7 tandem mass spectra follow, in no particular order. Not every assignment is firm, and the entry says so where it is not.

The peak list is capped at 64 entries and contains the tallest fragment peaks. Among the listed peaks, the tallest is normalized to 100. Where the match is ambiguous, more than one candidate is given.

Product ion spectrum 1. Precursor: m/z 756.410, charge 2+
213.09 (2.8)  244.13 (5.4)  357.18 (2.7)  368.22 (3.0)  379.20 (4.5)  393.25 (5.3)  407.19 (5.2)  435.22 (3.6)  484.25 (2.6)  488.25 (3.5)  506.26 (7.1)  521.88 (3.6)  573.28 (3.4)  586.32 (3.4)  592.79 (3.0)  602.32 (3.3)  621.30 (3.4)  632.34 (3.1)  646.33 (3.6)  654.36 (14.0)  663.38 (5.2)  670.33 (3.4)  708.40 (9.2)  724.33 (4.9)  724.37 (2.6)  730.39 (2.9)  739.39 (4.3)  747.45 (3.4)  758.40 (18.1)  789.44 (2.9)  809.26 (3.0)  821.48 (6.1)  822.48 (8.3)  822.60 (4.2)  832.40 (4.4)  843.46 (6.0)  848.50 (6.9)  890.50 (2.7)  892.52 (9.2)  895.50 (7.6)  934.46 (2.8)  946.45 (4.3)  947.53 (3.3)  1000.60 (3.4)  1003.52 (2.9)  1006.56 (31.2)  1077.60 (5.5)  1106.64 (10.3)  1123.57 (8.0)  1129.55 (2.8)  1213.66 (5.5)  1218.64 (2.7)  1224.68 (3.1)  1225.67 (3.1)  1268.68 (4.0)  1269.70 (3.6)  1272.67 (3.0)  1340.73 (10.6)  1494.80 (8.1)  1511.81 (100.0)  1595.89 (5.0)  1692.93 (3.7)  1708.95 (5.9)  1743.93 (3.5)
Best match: TAAYVNAIEK[+58.0055]VFK 75%
Neutral mass: 1510.805 Da
Fragment annotation:
213.09 (2.8)[?]  244.13 (5.4)[b3+]  357.18 (2.7)[?]  368.22 (3.0)[?]  379.20 (4.5)[a4+]  393.25 (5.3)[y3+]  407.19 (5.2)[b4+]  435.22 (3.6)[?]  484.25 (2.6)[?]  488.25 (3.5)[b5-H2O+]  506.26 (7.1)[b5+]  521.88 (3.6)[?]  573.28 (3.4)[?]  586.32 (3.4)[?]  592.79 (3.0)[?]  602.32 (3.3)[?]  621.30 (3.4)[?]  632.34 (3.1)[?]  646.33 (3.6)[?]  654.36 (14.0)[?]  663.38 (5.2)[?]  670.33 (3.4)[?]  708.40 (9.2)[y5+]  724.33 (4.9)[?]  724.37 (2.6)[?]  730.39 (2.9)[?]  739.39 (4.3)[?]  747.45 (3.4)[?]  758.40 (18.1)[?]  789.44 (2.9)[?]  809.26 (3.0)[?]  821.48 (6.1)[y6+]  822.48 (8.3)[?]  822.60 (4.2)[?]  832.40 (4.4)[?]  843.46 (6.0)[?]  848.50 (6.9)[?]  890.50 (2.7)[?]  892.52 (9.2)[y7+]  895.50 (7.6)[?]  934.46 (2.8)[?]  946.45 (4.3)[?]  947.53 (3.3)[?]  1000.60 (3.4)[?]  1003.52 (2.9)[?]  1006.56 (31.2)[y8+]  1077.60 (5.5)[?]  1106.64 (10.3)[?]  1123.57 (8.0)[?]  1129.55 (2.8)[?]  1213.66 (5.5)[?]  1218.64 (2.7)[b11+]  1224.68 (3.1)[?]  1225.67 (3.1)[?]  1268.68 (4.0)[y10+]  1269.70 (3.6)[?]  1272.67 (3.0)[?]  1340.73 (10.6)[?]  1494.80 (8.1)[?]  1511.81 (100.0)[p+]  1595.89 (5.0)[?]  1692.93 (3.7)[?]  1708.95 (5.9)[?]  1743.93 (3.5)[?]

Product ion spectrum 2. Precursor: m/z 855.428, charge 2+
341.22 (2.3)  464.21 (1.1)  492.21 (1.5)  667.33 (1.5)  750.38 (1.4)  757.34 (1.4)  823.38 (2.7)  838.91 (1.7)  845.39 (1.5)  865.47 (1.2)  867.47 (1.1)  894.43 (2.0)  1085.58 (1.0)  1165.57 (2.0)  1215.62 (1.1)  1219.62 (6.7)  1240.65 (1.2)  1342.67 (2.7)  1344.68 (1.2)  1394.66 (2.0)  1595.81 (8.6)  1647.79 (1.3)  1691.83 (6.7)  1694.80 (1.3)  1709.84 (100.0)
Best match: NPGVQEGYK[+86.0368]FYPPK 35%
Neutral mass: 1708.841 Da
Fragment annotation:
341.22 (2.3)[y3+]  464.21 (1.1)[?]  492.21 (1.5)[?]  667.33 (1.5)[?]  750.38 (1.4)[?]  757.34 (1.4)[?]  823.38 (2.7)[?]  838.91 (1.7)[?]  845.39 (1.5)[b8+]  865.47 (1.2)[y6+]  867.47 (1.1)[?]  894.43 (2.0)[?]  1085.58 (1.0)[y8+]  1165.57 (2.0)[?]  1215.62 (1.1)[?]  1219.62 (6.7)[?]  1240.65 (1.2)[?]  1342.67 (2.7)[y10+]  1344.68 (1.2)[?]  1394.66 (2.0)[?]  1595.81 (8.6)[y13+]  1647.79 (1.3)[?]  1691.83 (6.7)[?]  1694.80 (1.3)[?]  1709.84 (100.0)[?]

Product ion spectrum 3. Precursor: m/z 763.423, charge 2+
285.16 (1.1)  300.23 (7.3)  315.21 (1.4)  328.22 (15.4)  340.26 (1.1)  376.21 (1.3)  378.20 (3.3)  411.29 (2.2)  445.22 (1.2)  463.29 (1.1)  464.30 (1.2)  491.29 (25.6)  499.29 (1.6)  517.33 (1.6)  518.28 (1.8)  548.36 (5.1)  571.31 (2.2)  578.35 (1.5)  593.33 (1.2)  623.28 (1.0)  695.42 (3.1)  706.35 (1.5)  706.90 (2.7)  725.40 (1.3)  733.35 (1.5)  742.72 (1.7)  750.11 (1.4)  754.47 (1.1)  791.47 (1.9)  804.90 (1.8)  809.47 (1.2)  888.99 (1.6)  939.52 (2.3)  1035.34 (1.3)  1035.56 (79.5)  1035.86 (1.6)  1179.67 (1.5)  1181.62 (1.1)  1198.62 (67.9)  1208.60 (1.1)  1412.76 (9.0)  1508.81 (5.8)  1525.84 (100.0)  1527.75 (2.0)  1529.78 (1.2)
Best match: IK[+86.0368]YPENFFLLR 90%
Molecular formula: C75H112N16O18; Calculated mass: 1524.8341 Da; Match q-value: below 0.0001; Neutral mass: 1524.831 Da
Fragment annotation:
285.16 (1.1)[?]  300.23 (7.3)[a2+]  315.21 (1.4)[?]  328.22 (15.4)[b2+]  340.26 (1.1)[?]  376.21 (1.3)[?]  378.20 (3.3)[int K[+86.0368]Y]  411.29 (2.2)[?]  445.22 (1.2)[?]  463.29 (1.1)[a3+]  464.30 (1.2)[?]  491.29 (25.6)[b3+]  499.29 (1.6)[?]  517.33 (1.6)[?]  518.28 (1.8)[y8++]  548.36 (5.1)[y4+]  571.31 (2.2)[b4-NH3+]  578.35 (1.5)[?]  593.33 (1.2)[?]  623.28 (1.0)[?]  695.42 (3.1)[y5+]  706.35 (1.5)[?]  706.90 (2.7)[?]  725.40 (1.3)[?]  733.35 (1.5)[?]  742.72 (1.7)[?]  750.11 (1.4)[?]  754.47 (1.1)[?]  791.47 (1.9)[?]  804.90 (1.8)[?]  809.47 (1.2)[y6+]  888.99 (1.6)[?]  939.52 (2.3)[?]  1035.34 (1.3)[?]  1035.56 (79.5)[y8+]  1035.86 (1.6)[?]  1179.67 (1.5)[?]  1181.62 (1.1)[?]  1198.62 (67.9)[y9+]  1208.60 (1.1)[?]  1412.76 (9.0)[y10+]  1508.81 (5.8)[?]  1525.84 (100.0)[p+]  1527.75 (2.0)[?]  1529.78 (1.2)[?]

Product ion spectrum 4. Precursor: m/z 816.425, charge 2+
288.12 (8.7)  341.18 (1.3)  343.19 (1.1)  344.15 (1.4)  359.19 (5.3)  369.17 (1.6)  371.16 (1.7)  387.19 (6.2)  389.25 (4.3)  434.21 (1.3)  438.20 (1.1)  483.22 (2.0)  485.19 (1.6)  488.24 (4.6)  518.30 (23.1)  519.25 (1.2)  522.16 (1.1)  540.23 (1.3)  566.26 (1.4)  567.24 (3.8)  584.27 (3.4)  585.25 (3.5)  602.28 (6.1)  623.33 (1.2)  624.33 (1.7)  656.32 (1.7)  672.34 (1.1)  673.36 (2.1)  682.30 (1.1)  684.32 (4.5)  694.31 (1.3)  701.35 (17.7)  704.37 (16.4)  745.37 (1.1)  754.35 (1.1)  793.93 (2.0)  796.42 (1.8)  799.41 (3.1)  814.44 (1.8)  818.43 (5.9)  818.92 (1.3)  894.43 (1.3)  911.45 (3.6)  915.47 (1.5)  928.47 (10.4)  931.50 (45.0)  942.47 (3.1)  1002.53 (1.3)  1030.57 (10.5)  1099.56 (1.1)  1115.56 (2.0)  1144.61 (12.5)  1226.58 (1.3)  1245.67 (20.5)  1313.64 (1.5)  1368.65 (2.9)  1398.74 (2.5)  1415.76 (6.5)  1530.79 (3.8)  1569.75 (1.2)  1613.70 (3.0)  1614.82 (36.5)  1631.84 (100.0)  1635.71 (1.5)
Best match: TDAVTNVNLWEK[+86.0368]R 90%
Molecular formula: C71H114N20O24; Calculated mass: 1630.8315 Da; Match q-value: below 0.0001; Neutral mass: 1630.835 Da
Fragment annotation:
288.12 (8.7)[b3+]  341.18 (1.3)[?]  343.19 (1.1)[?]  344.15 (1.4)[?]  359.19 (5.3)[a4+]  369.17 (1.6)[b4-H2O+]  371.16 (1.7)[?]  387.19 (6.2)[b4+]  389.25 (4.3)[y2+]  434.21 (1.3)[?]  438.20 (1.1)[?]  483.22 (2.0)[?]  485.19 (1.6)[?]  488.24 (4.6)[b5+]  518.30 (23.1)[y3+]  519.25 (1.2)[?]  522.16 (1.1)[?]  540.23 (1.3)[?]  566.26 (1.4)[?]  567.24 (3.8)[?]  584.27 (3.4)[b6-H2O+]  585.25 (3.5)[b6-NH3+]  602.28 (6.1)[b6+]  623.33 (1.2)[y9++]  624.33 (1.7)[?]  656.32 (1.7)[?]  672.34 (1.1)[?]  673.36 (2.1)[?]  682.30 (1.1)[?]  684.32 (4.5)[b7-NH3+]  694.31 (1.3)[?]  701.35 (17.7)[b7+]  704.37 (16.4)[y4+]  745.37 (1.1)[?]  754.35 (1.1)[?]  793.93 (2.0)[?]  796.42 (1.8)[?]  799.41 (3.1)[?]  814.44 (1.8)[?]  818.43 (5.9)[?]  818.92 (1.3)[?]  894.43 (1.3)[?]  911.45 (3.6)[b9-NH3+]  915.47 (1.5)[?]  928.47 (10.4)[b9+]  931.50 (45.0)[y6+]  942.47 (3.1)[?]  1002.53 (1.3)[?]  1030.57 (10.5)[y7+]  1099.56 (1.1)[?]  1115.56 (2.0)[?]  1144.61 (12.5)[y8+]  1226.58 (1.3)[b11-NH3+]  1245.67 (20.5)[y9+]  1313.64 (1.5)[?]  1368.65 (2.9)[?]  1398.74 (2.5)[y11-NH3+]  1415.76 (6.5)[y11+]  1530.79 (3.8)[y12+]  1569.75 (1.2)[?]  1613.70 (3.0)[?]  1614.82 (36.5)[?]  1631.84 (100.0)[p+]  1635.71 (1.5)[?]

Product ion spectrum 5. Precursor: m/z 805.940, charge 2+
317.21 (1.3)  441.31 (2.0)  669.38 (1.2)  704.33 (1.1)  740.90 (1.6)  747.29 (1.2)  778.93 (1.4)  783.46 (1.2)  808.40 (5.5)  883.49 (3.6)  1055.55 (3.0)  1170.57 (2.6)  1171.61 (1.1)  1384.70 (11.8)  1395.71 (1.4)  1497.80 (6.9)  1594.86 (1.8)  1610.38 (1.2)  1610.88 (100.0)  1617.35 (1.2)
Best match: ILK[+86.0368]DGDTLSQHGIK 90%
Molecular formula: C70H119N19O24; Calculated mass: 1609.8675 Da; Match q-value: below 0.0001; Neutral mass: 1609.865 Da
Fragment annotation:
317.21 (1.3)[y3+]  441.31 (2.0)[b3+]  669.38 (1.2)[y6+]  704.33 (1.1)[?]  740.90 (1.6)[y13-NH3++]  747.29 (1.2)[?]  778.93 (1.4)[?]  783.46 (1.2)[?]  808.40 (5.5)[?]  883.49 (3.6)[y8+]  1055.55 (3.0)[y10+]  1170.57 (2.6)[y11+]  1171.61 (1.1)[?]  1384.70 (11.8)[y12+]  1395.71 (1.4)[?]  1497.80 (6.9)[y13+]  1594.86 (1.8)[?]  1610.38 (1.2)[?]  1610.88 (100.0)[p+]  1617.35 (1.2)[?]

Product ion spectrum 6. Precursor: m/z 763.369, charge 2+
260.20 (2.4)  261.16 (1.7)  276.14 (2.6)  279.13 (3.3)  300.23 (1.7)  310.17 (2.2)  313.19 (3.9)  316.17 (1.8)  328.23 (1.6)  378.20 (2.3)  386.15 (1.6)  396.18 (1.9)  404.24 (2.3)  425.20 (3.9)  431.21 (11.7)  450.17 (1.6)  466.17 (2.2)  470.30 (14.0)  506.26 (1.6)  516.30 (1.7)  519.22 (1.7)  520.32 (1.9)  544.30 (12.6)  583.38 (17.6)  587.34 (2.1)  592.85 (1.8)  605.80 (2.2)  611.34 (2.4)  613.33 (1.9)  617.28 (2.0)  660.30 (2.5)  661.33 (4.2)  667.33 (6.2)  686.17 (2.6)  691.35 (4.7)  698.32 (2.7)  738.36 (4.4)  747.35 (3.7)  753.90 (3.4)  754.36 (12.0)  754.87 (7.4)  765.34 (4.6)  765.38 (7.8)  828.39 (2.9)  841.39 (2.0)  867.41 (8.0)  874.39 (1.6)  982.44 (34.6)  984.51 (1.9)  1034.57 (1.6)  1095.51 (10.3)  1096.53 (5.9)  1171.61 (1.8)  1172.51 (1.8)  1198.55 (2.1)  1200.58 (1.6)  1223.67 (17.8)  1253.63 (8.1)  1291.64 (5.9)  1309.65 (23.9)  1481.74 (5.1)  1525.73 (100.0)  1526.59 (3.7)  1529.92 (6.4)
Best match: TDK[+86.0368]LDEALEDYK 90%
Molecular formula: C66H104N14O27; Calculated mass: 1524.7195 Da; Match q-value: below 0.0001; Neutral mass: 1524.723 Da
Fragment annotation:
260.20 (2.4)[?]  261.16 (1.7)[?]  276.14 (2.6)[?]  279.13 (3.3)[?]  300.23 (1.7)[?]  310.17 (2.2)[y2+]  313.19 (3.9)[?]  316.17 (1.8)[?]  328.23 (1.6)[?]  378.20 (2.3)[?]  386.15 (1.6)[?]  396.18 (1.9)[?]  404.24 (2.3)[?]  425.20 (3.9)[y3+]  431.21 (11.7)[b3+]  450.17 (1.6)[?]  466.17 (2.2)[?]  470.30 (14.0)[?]  506.26 (1.6)[?]  516.30 (1.7)[a4+]  519.22 (1.7)[?]  520.32 (1.9)[?]  544.30 (12.6)[b4+]  583.38 (17.6)[?]  587.34 (2.1)[?]  592.85 (1.8)[?]  605.80 (2.2)[?]  611.34 (2.4)[?]  613.33 (1.9)[?]  617.28 (2.0)[?]  660.30 (2.5)[?]  661.33 (4.2)[?]  667.33 (6.2)[y5+]  686.17 (2.6)[?]  691.35 (4.7)[?]  698.32 (2.7)[?]  738.36 (4.4)[y6+]  747.35 (3.7)[?]  753.90 (3.4)[?]  754.36 (12.0)[p-H2O++]  754.87 (7.4)[?]  765.34 (4.6)[?]  765.38 (7.8)[?]  828.39 (2.9)[?]  841.39 (2.0)[b7-H2O+]  867.41 (8.0)[y7+]  874.39 (1.6)[?]  982.44 (34.6)[y8+]  984.51 (1.9)[?]  1034.57 (1.6)[?]  1095.51 (10.3)[y9+]  1096.53 (5.9)[?]  1171.61 (1.8)[?]  1172.51 (1.8)[?]  1198.55 (2.1)[b10-H2O+]  1200.58 (1.6)[?]  1223.67 (17.8)[?]  1253.63 (8.1)[?]  1291.64 (5.9)[y10-H2O+]  1309.65 (23.9)[y10+]  1481.74 (5.1)[?]  1525.73 (100.0)[p+]  1526.59 (3.7)[?]  1529.92 (6.4)[?]

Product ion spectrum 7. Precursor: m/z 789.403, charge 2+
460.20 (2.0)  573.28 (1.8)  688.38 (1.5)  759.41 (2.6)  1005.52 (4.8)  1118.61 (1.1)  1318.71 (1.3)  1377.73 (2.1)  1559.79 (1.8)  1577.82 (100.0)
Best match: SDGK[+72.0211]ISEQSDAKLK 40%
Neutral mass: 1576.791 Da
Fragment annotation:
460.20 (2.0)[b4+]  573.28 (1.8)[b5+]  688.38 (1.5)[y12++]  759.41 (2.6)[?]  1005.52 (4.8)[y9+]  1118.61 (1.1)[y10+]  1318.71 (1.3)[y11+]  1377.73 (2.1)[?]  1559.79 (1.8)[?]  1577.82 (100.0)[?]

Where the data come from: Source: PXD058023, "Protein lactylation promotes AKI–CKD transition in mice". The sample material stems from Mus musculus. The proteins had been digested by trypsin. The spectra were recorded on timsTOF Pro. Peaks come from MaxQuant's processed lists, in which most multiply charged fragments are given as 1+.